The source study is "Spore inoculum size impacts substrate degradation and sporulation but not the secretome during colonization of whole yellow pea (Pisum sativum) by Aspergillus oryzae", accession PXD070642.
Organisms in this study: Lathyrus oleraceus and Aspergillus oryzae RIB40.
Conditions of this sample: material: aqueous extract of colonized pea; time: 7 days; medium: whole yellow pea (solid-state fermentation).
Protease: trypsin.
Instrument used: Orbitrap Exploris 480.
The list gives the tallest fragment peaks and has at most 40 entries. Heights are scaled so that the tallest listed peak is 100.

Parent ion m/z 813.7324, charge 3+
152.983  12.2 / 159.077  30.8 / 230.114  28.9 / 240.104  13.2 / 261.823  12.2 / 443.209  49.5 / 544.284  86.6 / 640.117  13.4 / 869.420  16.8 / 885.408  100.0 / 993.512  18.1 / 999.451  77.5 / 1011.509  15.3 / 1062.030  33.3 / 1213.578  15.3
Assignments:
m/z 544.28: y5
m/z 885.41: y8
m/z 443.21: y8(2+)
m/z 999.45: y9
m/z 1213.58: y11
m/z 1062.03: y19(2+)
m/z 159.08: b2
m/z 230.11: b3
m/z 869.42: b9-H2O
Best candidate: SAASPPVYNPELTINPEDPQSGR, probable, 90%
Modified residues: none
Molecular formula: C105H163N29O38
Calculated monoisotopic mass: 2438.1714 Da
Error: +1.6 ppm
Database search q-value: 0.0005
Protein match: DNA, SC005 (AO090005001347, Q2UQ90)
Residues: 274-296
Protein's organism: Aspergillus oryzae
Cleavage: one end was not made by the enzyme